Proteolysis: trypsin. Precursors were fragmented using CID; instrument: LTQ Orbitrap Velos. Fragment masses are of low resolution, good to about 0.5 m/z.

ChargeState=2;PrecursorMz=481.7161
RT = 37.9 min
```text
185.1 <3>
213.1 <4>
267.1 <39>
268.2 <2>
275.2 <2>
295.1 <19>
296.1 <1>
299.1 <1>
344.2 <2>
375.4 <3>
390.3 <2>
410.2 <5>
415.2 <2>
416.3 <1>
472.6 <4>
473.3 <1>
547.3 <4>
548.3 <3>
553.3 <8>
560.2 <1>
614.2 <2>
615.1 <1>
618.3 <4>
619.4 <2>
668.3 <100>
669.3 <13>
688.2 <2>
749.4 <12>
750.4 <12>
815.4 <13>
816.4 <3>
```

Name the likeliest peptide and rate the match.
FFDYDGAK 99%

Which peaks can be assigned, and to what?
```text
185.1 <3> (n/a)
213.1 <4> (n/a)
267.1 <39> (a2)
268.2 <2> (n/a)
275.2 <2> (y3)
295.1 <19> (b2)
296.1 <1> (n/a)
299.1 <1> (n/a)
344.2 <2> (n/a)
375.4 <3> (n/a)
390.3 <2> (n/a)
410.2 <5> (b3)
415.2 <2> (n/a)
416.3 <1> (n/a)
472.6 <4> (n/a)
473.3 <1> (n/a)
547.3 <4> (n/a)
548.3 <3> (n/a)
553.3 <8> (y5)
560.2 <1> (n/a)
614.2 <2> (n/a)
615.1 <1> (n/a)
618.3 <4> (n/a)
619.4 <2> (n/a)
668.3 <100> (y6)
669.3 <13> (y6 iso1)
688.2 <2> (b5)
749.4 <12> (n/a)
750.4 <12> (n/a)
815.4 <13> (y7)
816.4 <3> (b7)
```

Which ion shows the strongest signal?
The identity of the m/z 668.3 peak is y6: the last 6 residues (DYDGAK), charge 1+.

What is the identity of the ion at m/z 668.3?
m/z: 668.3 | Ion: y6 | Description: the last 6 residues (DYDGAK), charge 1+

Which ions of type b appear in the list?
b2, b3, b5 and b7.